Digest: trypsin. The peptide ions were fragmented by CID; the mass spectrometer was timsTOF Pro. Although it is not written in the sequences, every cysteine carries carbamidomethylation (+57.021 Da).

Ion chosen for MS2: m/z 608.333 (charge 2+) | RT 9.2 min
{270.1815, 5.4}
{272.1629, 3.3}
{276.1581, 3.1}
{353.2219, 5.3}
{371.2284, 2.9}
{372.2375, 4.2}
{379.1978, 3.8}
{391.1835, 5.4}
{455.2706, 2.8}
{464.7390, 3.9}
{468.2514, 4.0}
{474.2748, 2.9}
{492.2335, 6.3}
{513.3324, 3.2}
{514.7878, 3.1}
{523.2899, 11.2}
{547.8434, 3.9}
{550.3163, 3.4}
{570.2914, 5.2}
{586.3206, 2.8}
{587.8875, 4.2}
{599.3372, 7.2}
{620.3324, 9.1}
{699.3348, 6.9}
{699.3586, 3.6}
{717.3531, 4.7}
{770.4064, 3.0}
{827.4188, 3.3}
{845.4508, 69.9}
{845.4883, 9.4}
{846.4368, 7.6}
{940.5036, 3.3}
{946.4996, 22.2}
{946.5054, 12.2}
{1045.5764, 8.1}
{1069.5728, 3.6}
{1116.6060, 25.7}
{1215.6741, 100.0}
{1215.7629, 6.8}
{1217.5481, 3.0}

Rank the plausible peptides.
#1 VAVTPQKTDEK, probability 99%

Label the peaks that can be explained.
270.1815 -> b3; 272.1629 -> int. AVT; 276.1581 -> y2; 353.2219 -> b4-H2O; 371.2284 -> b4; 391.1835 -> y3; 464.7390 -> y8-H2O++; 492.2335 -> y4; 523.2899 -> y9++; 570.2914 -> int. PQKTD; 599.3372 -> p-H2O++; 620.3324 -> y5; 699.3348 -> int. PQKTDE; 827.4188 -> y7-H2O; 845.4508 -> y7; 940.5036 -> b9; 946.4996 -> y8; 1045.5764 -> y9; 1069.5728 -> b10; 1116.6060 -> y10; 1215.6741 -> p